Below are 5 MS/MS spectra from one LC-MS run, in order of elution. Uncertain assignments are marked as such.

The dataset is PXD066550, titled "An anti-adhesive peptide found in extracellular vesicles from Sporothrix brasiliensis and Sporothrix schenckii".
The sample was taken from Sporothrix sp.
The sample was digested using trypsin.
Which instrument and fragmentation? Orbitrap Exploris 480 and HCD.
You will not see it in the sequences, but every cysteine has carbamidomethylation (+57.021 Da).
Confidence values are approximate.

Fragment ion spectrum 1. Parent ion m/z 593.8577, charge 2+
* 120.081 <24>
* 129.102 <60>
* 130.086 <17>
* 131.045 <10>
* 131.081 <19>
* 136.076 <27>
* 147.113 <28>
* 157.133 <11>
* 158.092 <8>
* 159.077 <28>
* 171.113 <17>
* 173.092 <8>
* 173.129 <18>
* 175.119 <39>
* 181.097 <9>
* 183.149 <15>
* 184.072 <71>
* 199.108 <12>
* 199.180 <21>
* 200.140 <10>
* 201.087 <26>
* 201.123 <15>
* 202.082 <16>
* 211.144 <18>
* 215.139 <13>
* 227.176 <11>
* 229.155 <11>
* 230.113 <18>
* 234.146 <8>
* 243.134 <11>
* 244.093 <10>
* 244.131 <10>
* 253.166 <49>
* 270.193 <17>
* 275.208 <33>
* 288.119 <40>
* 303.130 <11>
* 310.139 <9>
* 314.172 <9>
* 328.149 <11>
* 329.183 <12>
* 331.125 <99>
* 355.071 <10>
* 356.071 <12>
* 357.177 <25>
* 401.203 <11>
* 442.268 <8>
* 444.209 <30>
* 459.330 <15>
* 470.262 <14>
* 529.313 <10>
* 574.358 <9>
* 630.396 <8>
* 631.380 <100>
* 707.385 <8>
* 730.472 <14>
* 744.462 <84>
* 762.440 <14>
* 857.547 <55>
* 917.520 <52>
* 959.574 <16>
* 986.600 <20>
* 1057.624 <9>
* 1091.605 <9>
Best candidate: LRPLQFVSAR, possible, 50% or other, possible, 50%
Peak labels:
* 120.081 <24> "imm F"
* 129.102 <60> "n/a"
* 130.086 <17> "n/a"
* 131.045 <10> "n/a"
* 131.081 <19> "n/a"
* 136.076 <27> "n/a"
* 147.113 <28> "n/a"
* 157.133 <11> "n/a"
* 158.092 <8> "y1-NH3"
* 159.077 <28> "n/a"
* 171.113 <17> "n/a"
* 173.092 <8> "n/a"
* 173.129 <18> "n/a"
* 175.119 <39> "y1"
* 181.097 <9> "n/a"
* 183.149 <15> "n/a"
* 184.072 <71> "n/a"
* 199.108 <12> "n/a"
* 199.180 <21> "n/a"
* 200.140 <10> "n/a"
* 201.087 <26> "n/a"
* 201.123 <15> "n/a"
* 202.082 <16> "n/a"
* 211.144 <18> "n/a"
* 215.139 <13> "n/a"
* 227.176 <11> "n/a"
* 229.155 <11> "n/a"
* 230.113 <18> "n/a"
* 234.146 <8> "n/a"
* 243.134 <11> "n/a"
* 244.093 <10> "n/a"
* 244.131 <10> "n/a"
* 253.166 <49> "b2-NH3"
* 270.193 <17> "b2"
* 275.208 <33> "n/a"
* 288.119 <40> "n/a"
* 303.130 <11> "n/a"
* 310.139 <9> "n/a"
* 314.172 <9> "n/a"
* 328.149 <11> "n/a"
* 329.183 <12> "n/a"
* 331.125 <99> "n/a"
* 355.071 <10> "n/a"
* 356.071 <12> "n/a"
* 357.177 <25> "n/a"
* 401.203 <11> "n/a"
* 442.268 <8> "n/a"
* 444.209 <30> "n/a"
* 459.330 <15> "n/a"
* 470.262 <14> "n/a"
* 529.313 <10> "n/a"
* 574.358 <9> "n/a"
* 630.396 <8> "n/a"
* 631.380 <100> "n/a"
* 707.385 <8> "y6"
* 730.472 <14> "n/a"
* 744.462 <84> "n/a"
* 762.440 <14> "n/a"
* 857.547 <55> "n/a"
* 917.520 <52> "y8"
* 959.574 <16> "n/a"
* 986.600 <20> "n/a"
* 1057.624 <9> "n/a"
* 1091.605 <9> "n/a"

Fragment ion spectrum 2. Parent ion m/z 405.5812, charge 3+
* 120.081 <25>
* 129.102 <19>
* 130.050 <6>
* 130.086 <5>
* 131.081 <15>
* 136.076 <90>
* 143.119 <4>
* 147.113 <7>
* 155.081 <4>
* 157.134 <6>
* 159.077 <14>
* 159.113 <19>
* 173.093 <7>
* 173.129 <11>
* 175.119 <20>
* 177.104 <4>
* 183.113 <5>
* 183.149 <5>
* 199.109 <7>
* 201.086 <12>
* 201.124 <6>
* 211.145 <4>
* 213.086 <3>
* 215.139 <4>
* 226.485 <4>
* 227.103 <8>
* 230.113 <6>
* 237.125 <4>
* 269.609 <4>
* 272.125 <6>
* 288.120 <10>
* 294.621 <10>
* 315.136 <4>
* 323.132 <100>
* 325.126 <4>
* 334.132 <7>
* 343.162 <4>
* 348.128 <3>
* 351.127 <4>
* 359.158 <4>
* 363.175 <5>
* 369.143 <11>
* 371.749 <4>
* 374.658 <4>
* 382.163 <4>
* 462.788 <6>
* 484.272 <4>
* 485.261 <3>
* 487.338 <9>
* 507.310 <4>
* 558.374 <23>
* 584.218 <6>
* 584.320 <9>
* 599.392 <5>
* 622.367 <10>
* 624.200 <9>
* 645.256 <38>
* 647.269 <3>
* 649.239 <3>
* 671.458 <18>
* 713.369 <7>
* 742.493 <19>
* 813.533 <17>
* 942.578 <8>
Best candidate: ISAEAALAALKR as its M+1 isotope, confident, 99%
PTMs: none; Chemical formula: C53H96N16O16; Monoisotopic mass: 1212.7190 Da; Share of listed intensity explained: 24%; Bonds covered: 8 of 11; Stretches of unproven order: I1-S2, A9-K11
Peak labels:
* 120.081 <25> "n/a"
* 129.102 <19> "n/a"
* 130.050 <6> "n/a"
* 130.086 <5> "n/a"
* 131.081 <15> "n/a"
* 136.076 <90> "n/a"
* 143.119 <4> "n/a"
* 147.113 <7> "n/a"
* 155.081 <4> "n/a"
* 157.134 <6> "n/a"
* 159.077 <14> "n/a"
* 159.113 <19> "n/a"
* 173.093 <7> "n/a"
* 173.129 <11> "a2"
* 175.119 <20> "y1"
* 177.104 <4> "n/a"
* 183.113 <5> "b2-H2O"
* 183.149 <5> "n/a"
* 199.109 <7> "n/a"
* 201.086 <12> "n/a"
* 201.124 <6> "b2"
* 211.145 <4> "n/a"
* 213.086 <3> "n/a"
* 215.139 <4> "n/a"
* 226.485 <4> "n/a"
* 227.103 <8> "n/a"
* 230.113 <6> "n/a"
* 237.125 <4> "n/a"
* 269.609 <4> "n/a"
* 272.125 <6> "int AEA"
* 288.120 <10> "int SAE"
* 294.621 <10> "n/a"
* 315.136 <4> "n/a"
* 323.132 <100> "n/a"
* 325.126 <4> "n/a"
* 334.132 <7> "n/a"
* 343.162 <4> "int AEAA"
* 348.128 <3> "n/a"
* 351.127 <4> "n/a"
* 359.158 <4> "int SAEA"
* 363.175 <5> "n/a"
* 369.143 <11> "n/a"
* 371.749 <4> "y7++"
* 374.658 <4> "n/a"
* 382.163 <4> "n/a"
* 462.788 <6> "y9-H2O++"
* 484.272 <4> "n/a"
* 485.261 <3> "n/a"
* 487.338 <9> "y4"
* 507.310 <4> "y10++"
* 558.374 <23> "y5"
* 584.218 <6> "n/a"
* 584.320 <9> "n/a"
* 599.392 <5> "n/a"
* 622.367 <10> "n/a"
* 624.200 <9> "n/a"
* 645.256 <38> "n/a"
* 647.269 <3> "n/a"
* 649.239 <3> "n/a"
* 671.458 <18> "y6"
* 713.369 <7> "n/a"
* 742.493 <19> "y7"
* 813.533 <17> "y8"
* 942.578 <8> "y9"

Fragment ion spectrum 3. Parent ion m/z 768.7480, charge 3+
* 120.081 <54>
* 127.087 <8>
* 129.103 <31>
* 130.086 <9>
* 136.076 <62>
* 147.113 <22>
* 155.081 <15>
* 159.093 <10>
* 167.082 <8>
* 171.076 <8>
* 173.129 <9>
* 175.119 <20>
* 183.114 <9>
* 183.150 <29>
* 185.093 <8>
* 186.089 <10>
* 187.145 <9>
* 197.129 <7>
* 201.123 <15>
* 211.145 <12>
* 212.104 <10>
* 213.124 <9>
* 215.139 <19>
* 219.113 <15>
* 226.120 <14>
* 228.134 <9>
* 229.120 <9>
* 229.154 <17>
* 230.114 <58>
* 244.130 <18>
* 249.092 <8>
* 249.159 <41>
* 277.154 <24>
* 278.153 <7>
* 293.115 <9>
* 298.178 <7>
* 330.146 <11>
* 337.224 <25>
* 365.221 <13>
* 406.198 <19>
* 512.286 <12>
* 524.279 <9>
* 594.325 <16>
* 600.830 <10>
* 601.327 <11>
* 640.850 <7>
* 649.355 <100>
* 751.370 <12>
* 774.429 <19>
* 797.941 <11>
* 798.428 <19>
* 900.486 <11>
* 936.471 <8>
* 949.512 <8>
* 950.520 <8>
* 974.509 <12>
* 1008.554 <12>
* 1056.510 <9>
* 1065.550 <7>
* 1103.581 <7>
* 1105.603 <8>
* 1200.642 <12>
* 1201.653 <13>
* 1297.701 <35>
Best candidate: LYEVGFSPLPPNSKPQFQVR as its M+1 isotope, probable, 90%
PTMs: none; Chemical formula: C108H163N27O29; Monoisotopic mass: 2302.2110 Da; Share of listed intensity explained: 54%; Bonds covered: 8 of 19; Stretches of unproven order: L1-Y2, V4-F6, S7-L9, N12-K14, P15-V19
Peak labels:
* 120.081 <54> "imm F"
* 127.087 <8> "n/a"
* 129.103 <31> "n/a"
* 130.086 <9> "n/a"
* 136.076 <62> "imm Y"
* 147.113 <22> "n/a"
* 155.081 <15> "n/a"
* 159.093 <10> "n/a"
* 167.082 <8> "int SP-H2O"
* 171.076 <8> "n/a"
* 173.129 <9> "n/a"
* 175.119 <20> "y1"
* 183.114 <9> "n/a"
* 183.150 <29> "int PL-CO"
* 185.093 <8> "int SP"
* 186.089 <10> "n/a"
* 187.145 <9> "n/a"
* 197.129 <7> "n/a"
* 201.123 <15> "int EV-CO"
* 211.145 <12> "int PL"
* 212.104 <10> "int PN"
* 213.124 <9> "n/a"
* 215.139 <19> "n/a"
* 219.113 <15> "n/a"
* 226.120 <14> "int PQ"
* 228.134 <9> "int QV"
* 229.120 <9> "int EV"
* 229.154 <17> "n/a"
* 230.114 <58> "n/a"
* 244.130 <18> "n/a"
* 249.092 <8> "n/a"
* 249.159 <41> "a2"
* 277.154 <24> "b2"
* 278.153 <7> "n/a"
* 293.115 <9> "int YE"
* 298.178 <7> "int SPL"
* 330.146 <11> "n/a"
* 337.224 <25> "n/a"
* 365.221 <13> "n/a"
* 406.198 <19> "b3"
* 512.286 <12> "n/a"
* 524.279 <9> "n/a"
* 594.325 <16> "n/a"
* 600.830 <10> "y10++"
* 601.327 <11> "y10++ iso1"
* 640.850 <7> "y11-NH3++"
* 649.355 <100> "y11++"
* 751.370 <12> "n/a"
* 774.429 <19> "y6"
* 797.941 <11> "y14++"
* 798.428 <19> "n/a"
* 900.486 <11> "n/a"
* 936.471 <8> "n/a"
* 949.512 <8> "y17++"
* 950.520 <8> "n/a"
* 974.509 <12> "n/a"
* 1008.554 <12> "n/a"
* 1056.510 <9> "n/a"
* 1065.550 <7> "n/a"
* 1103.581 <7> "b10"
* 1105.603 <8> "n/a"
* 1200.642 <12> "b11"
* 1201.653 <13> "b11 iso1"
* 1297.701 <35> "y11"

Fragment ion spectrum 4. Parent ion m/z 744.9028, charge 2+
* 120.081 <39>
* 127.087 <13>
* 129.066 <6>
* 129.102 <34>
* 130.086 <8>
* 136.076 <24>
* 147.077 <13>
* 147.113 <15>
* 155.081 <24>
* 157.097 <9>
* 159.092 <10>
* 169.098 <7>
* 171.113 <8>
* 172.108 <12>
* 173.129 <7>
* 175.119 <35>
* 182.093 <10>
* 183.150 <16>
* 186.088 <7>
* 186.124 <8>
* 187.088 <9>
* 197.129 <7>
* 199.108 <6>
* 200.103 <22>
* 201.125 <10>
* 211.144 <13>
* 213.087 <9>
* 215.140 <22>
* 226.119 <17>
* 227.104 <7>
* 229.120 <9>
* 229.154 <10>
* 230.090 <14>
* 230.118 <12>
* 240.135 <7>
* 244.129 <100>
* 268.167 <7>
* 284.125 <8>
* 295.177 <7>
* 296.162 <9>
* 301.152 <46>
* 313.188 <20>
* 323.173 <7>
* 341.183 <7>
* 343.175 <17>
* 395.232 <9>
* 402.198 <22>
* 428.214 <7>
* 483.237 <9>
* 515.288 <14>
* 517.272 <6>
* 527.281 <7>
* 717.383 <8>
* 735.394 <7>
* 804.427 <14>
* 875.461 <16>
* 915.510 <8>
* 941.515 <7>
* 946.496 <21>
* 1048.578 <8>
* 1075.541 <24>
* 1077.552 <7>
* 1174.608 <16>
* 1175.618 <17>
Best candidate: QAIVEAASSILNDR as its M+2 isotope, confident, 99%
PTMs: none; Chemical formula: C62H107N19O23; Monoisotopic mass: 1485.7787 Da; Share of listed intensity explained: 26%; Bonds covered: 9 of 13; Stretches of unproven order: Q1-A2, S9-I10, L11-D13
Peak labels:
* 120.081 <39> "n/a"
* 127.087 <13> "n/a"
* 129.066 <6> "n/a"
* 129.102 <34> "n/a"
* 130.086 <8> "n/a"
* 136.076 <24> "n/a"
* 147.077 <13> "n/a"
* 147.113 <15> "n/a"
* 155.081 <24> "n/a"
* 157.097 <9> "n/a"
* 159.092 <10> "n/a"
* 169.098 <7> "n/a"
* 171.113 <8> "n/a"
* 172.108 <12> "a2"
* 173.129 <7> "n/a"
* 175.119 <35> "y1"
* 182.093 <10> "b2-H2O"
* 183.150 <16> "n/a"
* 186.088 <7> "n/a"
* 186.124 <8> "n/a"
* 187.088 <9> "n/a"
* 197.129 <7> "n/a"
* 199.108 <6> "n/a"
* 200.103 <22> "b2"
* 201.125 <10> "n/a"
* 211.144 <13> "n/a"
* 213.087 <9> "n/a"
* 215.140 <22> "n/a"
* 226.119 <17> "n/a"
* 227.104 <7> "n/a"
* 229.120 <9> "n/a"
* 229.154 <10> "n/a"
* 230.090 <14> "n/a"
* 230.118 <12> "n/a"
* 240.135 <7> "n/a"
* 244.129 <100> "n/a"
* 268.167 <7> "n/a"
* 284.125 <8> "n/a"
* 295.177 <7> "b3-H2O"
* 296.162 <9> "b3-NH3"
* 301.152 <46> "n/a"
* 313.188 <20> "b3"
* 323.173 <7> "n/a"
* 341.183 <7> "n/a"
* 343.175 <17> "n/a"
* 395.232 <9> "b4-NH3"
* 402.198 <22> "n/a"
* 428.214 <7> "n/a"
* 483.237 <9> "n/a"
* 515.288 <14> "n/a"
* 517.272 <6> "y4"
* 527.281 <7> "n/a"
* 717.383 <8> "y6"
* 735.394 <7> "n/a"
* 804.427 <14> "y7"
* 875.461 <16> "y8"
* 915.510 <8> "n/a"
* 941.515 <7> "n/a"
* 946.496 <21> "y9"
* 1048.578 <8> "n/a"
* 1075.541 <24> "y10"
* 1077.552 <7> "n/a"
* 1174.608 <16> "y11"
* 1175.618 <17> "y11 iso1"

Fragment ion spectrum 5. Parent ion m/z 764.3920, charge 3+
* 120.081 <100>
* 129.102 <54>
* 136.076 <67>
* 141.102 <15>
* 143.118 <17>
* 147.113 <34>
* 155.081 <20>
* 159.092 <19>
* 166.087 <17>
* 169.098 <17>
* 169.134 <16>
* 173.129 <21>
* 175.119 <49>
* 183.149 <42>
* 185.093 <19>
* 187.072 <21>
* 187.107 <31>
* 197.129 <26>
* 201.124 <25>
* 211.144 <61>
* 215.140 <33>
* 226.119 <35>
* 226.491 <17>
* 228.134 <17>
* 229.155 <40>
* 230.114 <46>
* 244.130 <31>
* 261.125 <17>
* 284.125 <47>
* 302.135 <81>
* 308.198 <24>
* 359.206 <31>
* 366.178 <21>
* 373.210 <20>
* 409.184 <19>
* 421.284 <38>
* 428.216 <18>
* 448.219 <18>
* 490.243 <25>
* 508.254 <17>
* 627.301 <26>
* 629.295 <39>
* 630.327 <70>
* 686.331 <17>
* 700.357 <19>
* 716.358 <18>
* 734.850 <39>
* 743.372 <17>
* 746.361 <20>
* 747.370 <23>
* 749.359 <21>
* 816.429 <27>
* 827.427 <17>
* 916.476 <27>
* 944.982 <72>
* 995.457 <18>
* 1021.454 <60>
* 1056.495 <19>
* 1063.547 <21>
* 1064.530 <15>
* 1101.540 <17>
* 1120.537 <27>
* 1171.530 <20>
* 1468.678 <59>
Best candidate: VSDVPPLLPSIDGGDSIHMPSR as its M+2 isotope, confident, 99%
PTMs: none; Chemical formula: C99H161N27O33S; Monoisotopic mass: 2288.1471 Da; Share of listed intensity explained: 31%; Bonds covered: 12 of 21; Stretches of unproven order: V1-S2, P5-L8, S10-I11, G13-D15, S16-I17, P20-S21
Peak labels:
* 120.081 <100> "n/a"
* 129.102 <54> "n/a"
* 136.076 <67> "n/a"
* 141.102 <15> "n/a"
* 143.118 <17> "n/a"
* 147.113 <34> "n/a"
* 155.081 <20> "n/a"
* 159.092 <19> "n/a"
* 166.087 <17> "n/a"
* 169.098 <17> "b2-H2O"
* 169.134 <16> "n/a"
* 173.129 <21> "n/a"
* 175.119 <49> "y1"
* 183.149 <42> "n/a"
* 185.093 <19> "n/a"
* 187.072 <21> "n/a"
* 187.107 <31> "b2"
* 197.129 <26> "n/a"
* 201.124 <25> "n/a"
* 211.144 <61> "n/a"
* 215.140 <33> "n/a"
* 226.119 <35> "n/a"
* 226.491 <17> "n/a"
* 228.134 <17> "n/a"
* 229.155 <40> "n/a"
* 230.114 <46> "n/a"
* 244.130 <31> "n/a"
* 261.125 <17> "n/a"
* 284.125 <47> "b3-H2O"
* 302.135 <81> "b3"
* 308.198 <24> "int PPL"
* 359.206 <31> "y3"
* 366.178 <21> "n/a"
* 373.210 <20> "n/a"
* 409.184 <19> "n/a"
* 421.284 <38> "int PPLL"
* 428.216 <18> "n/a"
* 448.219 <18> "n/a"
* 490.243 <25> "y4"
* 508.254 <17> "n/a"
* 627.301 <26> "y5"
* 629.295 <39> "n/a"
* 630.327 <70> "n/a"
* 686.331 <17> "y13++"
* 700.357 <19> "n/a"
* 716.358 <18> "n/a"
* 734.850 <39> "y14++"
* 743.372 <17> "n/a"
* 746.361 <20> "n/a"
* 747.370 <23> "n/a"
* 749.359 <21> "n/a"
* 816.429 <27> "n/a"
* 827.427 <17> "y7"
* 916.476 <27> "n/a"
* 944.982 <72> "y18++"
* 995.457 <18> "n/a"
* 1021.454 <60> "n/a"
* 1056.495 <19> "y10"
* 1063.547 <21> "n/a"
* 1064.530 <15> "n/a"
* 1101.540 <17> "n/a"
* 1120.537 <27> "n/a"
* 1171.530 <20> "y11"
* 1468.678 <59> "y14"